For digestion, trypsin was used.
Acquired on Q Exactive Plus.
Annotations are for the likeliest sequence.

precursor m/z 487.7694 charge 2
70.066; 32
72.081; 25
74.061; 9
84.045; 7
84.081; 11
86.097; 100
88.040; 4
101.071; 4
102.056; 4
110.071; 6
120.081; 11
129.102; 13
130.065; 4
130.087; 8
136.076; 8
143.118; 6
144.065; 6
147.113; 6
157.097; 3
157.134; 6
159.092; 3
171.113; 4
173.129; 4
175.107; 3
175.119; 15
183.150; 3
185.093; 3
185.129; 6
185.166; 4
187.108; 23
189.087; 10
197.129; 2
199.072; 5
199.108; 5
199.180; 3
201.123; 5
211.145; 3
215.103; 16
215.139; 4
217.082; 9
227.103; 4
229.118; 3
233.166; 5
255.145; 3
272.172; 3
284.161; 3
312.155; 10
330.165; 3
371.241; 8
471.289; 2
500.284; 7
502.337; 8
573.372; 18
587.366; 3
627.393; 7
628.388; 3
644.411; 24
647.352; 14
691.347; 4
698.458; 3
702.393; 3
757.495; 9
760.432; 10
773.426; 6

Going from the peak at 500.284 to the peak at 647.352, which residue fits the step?
Gap of 147.068 observed, consistent with residue mass 147.068 for phenylalanine (F).

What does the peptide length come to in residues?
It contains 8 residues.

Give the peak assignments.
175.119 = y1, 371.241 = y3, 500.284 = y4, 647.352 = y5, 760.432 = y6, 215.103 = b2, 88.040 = a1, 187.108 = a2, 197.129 = internal-PV, 199.108 = internal-EP-CO, 227.103 = internal-EP, 70.066 = imm. P, 72.081 = imm. V, 84.045 = imm. E-H2O, 86.097 = imm. L/I, 102.056 = imm. E, 120.081 = imm. F

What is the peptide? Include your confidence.
DVLFEPVR (confident, 98%)